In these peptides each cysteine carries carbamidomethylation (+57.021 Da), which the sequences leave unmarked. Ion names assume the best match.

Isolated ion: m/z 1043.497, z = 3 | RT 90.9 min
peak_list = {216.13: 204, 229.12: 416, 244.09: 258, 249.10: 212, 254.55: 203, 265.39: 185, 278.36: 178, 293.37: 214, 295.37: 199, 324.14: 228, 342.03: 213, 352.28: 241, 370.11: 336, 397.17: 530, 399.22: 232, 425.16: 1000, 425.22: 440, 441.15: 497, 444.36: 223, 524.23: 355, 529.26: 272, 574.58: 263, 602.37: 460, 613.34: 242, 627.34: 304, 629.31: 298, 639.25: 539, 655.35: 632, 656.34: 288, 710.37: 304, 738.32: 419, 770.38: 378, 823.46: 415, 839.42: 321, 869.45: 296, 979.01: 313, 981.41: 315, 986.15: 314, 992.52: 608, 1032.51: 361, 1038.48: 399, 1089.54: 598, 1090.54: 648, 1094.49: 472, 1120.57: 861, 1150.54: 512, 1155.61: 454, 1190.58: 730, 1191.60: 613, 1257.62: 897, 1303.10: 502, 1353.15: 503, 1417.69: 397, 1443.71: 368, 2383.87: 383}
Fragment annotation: y5 602.37; y8 +FQD 992.52; y9 +Q 1120.57; y10 +H 1257.62; y10 2+ 629.31; y11 +W 1443.71; y13 2+ +YA 839.42; y21 2+ 1303.10; b3 +(+42.01)-MNH 425.16; b4 +V 524.23; b5 +D 639.25; b6 +V 738.32; b8 +DQ 981.41; b9 +I 1094.49; a3 397.17
Rank 1: (+42.01)-MNHVDVDQILEDYAWHQFQDVQSLR (firm, 99%)
Formula: C138H202N38O44S
Calculated monoisotopic mass: 3127.4458 Da
Explained intensity: 36%
Backbone bonds with an ion: 12 of 24
Precursor neutral mass: 3127.469 Da
Stretches of unproven order: M1-H3, D7-Q8, L10-D12, Y13-A14, F18-D20, V21-R25

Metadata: The runs appear to be proteomic (1 µg total) injections of what may be sand samples, possibly extracted with acetic acid. They fall into two groups (e1 and e2) with three runs each. Apparently 1 µg total protein injected on a Q Exactive with a 12 cm column at room temperature; acetic acid may have been used in extraction. The digesting enzyme was trypsin. The technique used to fragment the peptides was HCD.